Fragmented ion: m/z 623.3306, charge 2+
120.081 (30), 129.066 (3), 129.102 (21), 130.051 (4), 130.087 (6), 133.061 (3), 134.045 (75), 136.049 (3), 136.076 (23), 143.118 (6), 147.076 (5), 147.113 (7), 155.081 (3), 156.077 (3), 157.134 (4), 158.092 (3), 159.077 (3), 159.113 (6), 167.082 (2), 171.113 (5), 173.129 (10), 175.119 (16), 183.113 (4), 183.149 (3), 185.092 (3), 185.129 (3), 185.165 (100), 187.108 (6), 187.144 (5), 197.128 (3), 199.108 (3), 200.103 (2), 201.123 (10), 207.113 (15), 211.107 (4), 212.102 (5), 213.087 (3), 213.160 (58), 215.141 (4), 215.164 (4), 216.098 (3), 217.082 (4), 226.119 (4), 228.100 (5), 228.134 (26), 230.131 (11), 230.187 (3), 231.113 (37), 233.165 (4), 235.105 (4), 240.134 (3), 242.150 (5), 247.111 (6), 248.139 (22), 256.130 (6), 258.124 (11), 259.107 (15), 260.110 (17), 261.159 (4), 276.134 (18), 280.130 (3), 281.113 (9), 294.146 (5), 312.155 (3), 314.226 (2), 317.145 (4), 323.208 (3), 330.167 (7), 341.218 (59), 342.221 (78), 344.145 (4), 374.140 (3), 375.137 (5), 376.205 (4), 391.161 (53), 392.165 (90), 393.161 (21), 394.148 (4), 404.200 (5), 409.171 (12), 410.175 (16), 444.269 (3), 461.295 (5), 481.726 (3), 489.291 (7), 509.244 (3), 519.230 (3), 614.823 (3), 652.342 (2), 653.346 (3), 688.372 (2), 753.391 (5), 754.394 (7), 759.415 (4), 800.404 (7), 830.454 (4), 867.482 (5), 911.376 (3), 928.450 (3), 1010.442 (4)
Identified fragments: 175.119 y1; 688.372 y6; 759.415 y7; 830.454 y8; 187.108 b2; 158.092 y1-17; 240.134 b3-18; 159.113 a2; 614.823 prec-17^2
Assignment: SVASAAAALSQNR
P(correct): 0.25
Competing matches: none of these - 0.75
Neutral mass: 1244.647 Da

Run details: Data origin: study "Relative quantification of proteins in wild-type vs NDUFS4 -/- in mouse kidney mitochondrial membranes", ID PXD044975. The sample was taken from Mus musculus. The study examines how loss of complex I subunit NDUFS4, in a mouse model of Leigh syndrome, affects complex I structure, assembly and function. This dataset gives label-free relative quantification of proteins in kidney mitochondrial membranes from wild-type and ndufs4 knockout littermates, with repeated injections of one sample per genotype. Sample conditions: material: kidney mitochondrial membranes; genotype: wild type; health: healthy; time: age 4-5 weeks. Cleavage enzyme: trypsin. Acquired on Q Exactive HF with HCD.